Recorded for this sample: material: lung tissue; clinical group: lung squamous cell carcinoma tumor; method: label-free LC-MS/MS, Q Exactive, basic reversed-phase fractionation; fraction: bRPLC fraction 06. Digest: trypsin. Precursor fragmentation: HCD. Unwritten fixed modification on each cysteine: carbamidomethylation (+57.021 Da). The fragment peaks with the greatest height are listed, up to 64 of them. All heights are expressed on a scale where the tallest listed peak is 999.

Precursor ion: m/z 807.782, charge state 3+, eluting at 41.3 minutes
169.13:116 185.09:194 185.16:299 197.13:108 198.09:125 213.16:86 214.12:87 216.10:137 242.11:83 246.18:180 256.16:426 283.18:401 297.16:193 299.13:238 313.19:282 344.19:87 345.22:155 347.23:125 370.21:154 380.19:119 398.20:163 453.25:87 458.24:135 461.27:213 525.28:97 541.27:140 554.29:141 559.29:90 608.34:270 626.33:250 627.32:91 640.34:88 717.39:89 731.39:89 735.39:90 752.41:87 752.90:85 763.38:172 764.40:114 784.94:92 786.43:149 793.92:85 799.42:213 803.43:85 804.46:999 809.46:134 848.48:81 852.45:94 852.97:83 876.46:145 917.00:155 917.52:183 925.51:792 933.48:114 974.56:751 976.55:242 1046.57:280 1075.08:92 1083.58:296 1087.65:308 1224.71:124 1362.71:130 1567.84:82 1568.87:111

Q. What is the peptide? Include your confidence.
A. (carb)-LVGGTTPGKGGQTHLGLPVFNTVK, 99%

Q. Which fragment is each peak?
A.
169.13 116 int. PV-28
185.09 194 n/a
185.16 299 n/a
197.13 108 int. PV
198.09 125 int. NT-18
213.16 86 n/a
214.12 87 int. VGG
216.10 137 int. NT
242.11 83 n/a
246.18 180 y2
256.16 426 b2
283.18 401 int. PGK
297.16 193 n/a
299.13 238 n/a
313.19 282 b3
344.19 87 int. PVF
345.22 155 n/a
347.23 125 y3
370.21 154 b4
380.19 119 n/a
398.20 163 n/a
453.25 87 b5-18
458.24 135 int. PVFN
461.27 213 y4
525.28 97 int. PGKGGQ
541.27 140 n/a
554.29 141 b6-18
559.29 90 int. PVFNT
608.34 270 y5
626.33 250 n/a
627.32 91 n/a
640.34 88 n/a
717.39 89 n/a
731.39 89 n/a
735.39 90 n/a
752.41 87 n/a
752.90 85 b16^2
763.38 172 n/a
764.40 114 n/a
784.94 92 n/a
786.43 149 n/a
793.92 85 n/a
799.42 213 n/a
803.43 85 n/a
804.46 999 y7
809.46 134 n/a
848.48 81 y16^2
852.45 94 n/a
852.97 83 n/a
876.46 145 n/a
917.00 155 y18-17^2
917.52 183 n/a
925.51 792 y18^2
933.48 114 n/a
974.56 751 y9
976.55 242 n/a
1046.57 280 n/a
1075.08 92 y22-17^2
1083.58 296 y22^2
1087.65 308 y10
1224.71 124 y11
1362.71 130 n/a
1567.84 82 y15
1568.87 111 n/a

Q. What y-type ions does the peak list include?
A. y2, y3, y4, y5, y7, y9, y10, y11, y15, y16, y18 and y22.